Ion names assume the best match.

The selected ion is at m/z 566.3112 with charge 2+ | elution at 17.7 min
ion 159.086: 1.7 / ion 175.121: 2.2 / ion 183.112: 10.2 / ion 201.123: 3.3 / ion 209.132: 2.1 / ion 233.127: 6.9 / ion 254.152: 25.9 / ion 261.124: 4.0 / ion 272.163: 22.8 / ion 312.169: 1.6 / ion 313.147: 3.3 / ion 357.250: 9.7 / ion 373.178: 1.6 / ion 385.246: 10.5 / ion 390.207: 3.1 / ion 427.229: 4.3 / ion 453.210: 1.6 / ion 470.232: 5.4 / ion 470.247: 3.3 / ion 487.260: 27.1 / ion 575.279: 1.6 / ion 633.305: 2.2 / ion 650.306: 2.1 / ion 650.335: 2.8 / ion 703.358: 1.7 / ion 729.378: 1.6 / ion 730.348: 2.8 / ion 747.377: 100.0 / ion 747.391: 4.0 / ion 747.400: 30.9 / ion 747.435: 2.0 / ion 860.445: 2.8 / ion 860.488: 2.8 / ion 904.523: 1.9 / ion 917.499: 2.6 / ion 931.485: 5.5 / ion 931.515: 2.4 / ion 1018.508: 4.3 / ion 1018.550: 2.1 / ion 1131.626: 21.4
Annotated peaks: 175.121 y1, 390.207 y4, 487.260 y5, 650.335 y6, 747.377 y7, 931.485 y9, 1018.550 y10, 201.123 b2, 272.163 b3, 385.246 b4, 373.178 y4-NH3, 470.232 y5-NH3, 633.305 y6-NH3, 729.378 y7-H2O, 730.348 y7-NH3, 183.112 b2-H2O, 254.152 b3-H2O, 357.250 a4, 233.127 int. PY-CO, 261.124 int. PY
Match: LSALPYPGTGR (confidence 99%)
PTMs: none | Molecular formula: C51H82N14O15 | Neutral mass: 1130.608 Da

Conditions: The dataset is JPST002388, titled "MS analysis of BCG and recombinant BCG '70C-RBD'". Enzymatic digestion was performed using trypsin. Tandem mass spectra were obtained on TripleTOF 5600.